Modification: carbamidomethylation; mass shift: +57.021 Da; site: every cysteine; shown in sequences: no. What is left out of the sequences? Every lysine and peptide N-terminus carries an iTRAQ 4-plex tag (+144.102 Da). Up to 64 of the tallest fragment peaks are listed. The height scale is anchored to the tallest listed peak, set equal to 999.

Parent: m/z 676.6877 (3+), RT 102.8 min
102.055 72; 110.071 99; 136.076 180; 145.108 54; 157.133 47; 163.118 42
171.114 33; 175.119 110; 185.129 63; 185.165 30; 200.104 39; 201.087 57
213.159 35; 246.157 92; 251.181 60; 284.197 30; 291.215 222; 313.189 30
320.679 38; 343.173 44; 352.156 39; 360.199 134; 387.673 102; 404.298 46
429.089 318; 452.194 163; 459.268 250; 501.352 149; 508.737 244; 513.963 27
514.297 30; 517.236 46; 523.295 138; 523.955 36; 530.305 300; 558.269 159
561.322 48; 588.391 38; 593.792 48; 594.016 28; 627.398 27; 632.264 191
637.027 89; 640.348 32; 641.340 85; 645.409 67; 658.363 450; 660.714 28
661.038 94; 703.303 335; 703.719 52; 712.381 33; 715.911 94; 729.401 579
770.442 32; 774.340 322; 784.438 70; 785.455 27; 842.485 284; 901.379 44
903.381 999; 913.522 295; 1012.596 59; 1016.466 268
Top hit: NEEDAAELVALAQAVNAR
How sure: 99%
Runners-up: none
Modified residues: only the fixed ones | Elemental formula: C82[13C]3H142N25[15N]O31 | Monoisotopic mass: 2027.0405 Da | Share of listed intensity explained: 65% | Bonds covered: 15 of 17 | From protein: Ubiquitin-like modifier-activating enzyme 1 (UBA1, P22314) | Protein positions: 351-368 | Precursor neutral mass: 2027.041 Da
Interpreted peaks: b7 903.381, y7 729.401, y6 658.363, b5 703.303, b6 774.340, y5 530.305, y9 913.522, y8 842.485, b8 1016.466, y4 459.268, b4 632.264, y3 360.199, y1 175.119, y2 246.157, y6-NH3 641.340, Imm-E 102.055, int AL 185.129, y10 1012.596, int AE 201.087, cleaved tag 145.108, int AL-CO 157.133, b3 517.236, y3-NH3 343.173, int AQ 200.104, int LV 213.159, y7-NH3 712.381, int VA 171.114, int LV-CO 185.165, int LVA 284.197, int LAQ 313.189

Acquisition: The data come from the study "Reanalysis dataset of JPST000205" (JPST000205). The sample was taken from Homo sapiens. The peptides result from digestion with trypsin. The spectra were recorded on LTQ Orbitrap Velos.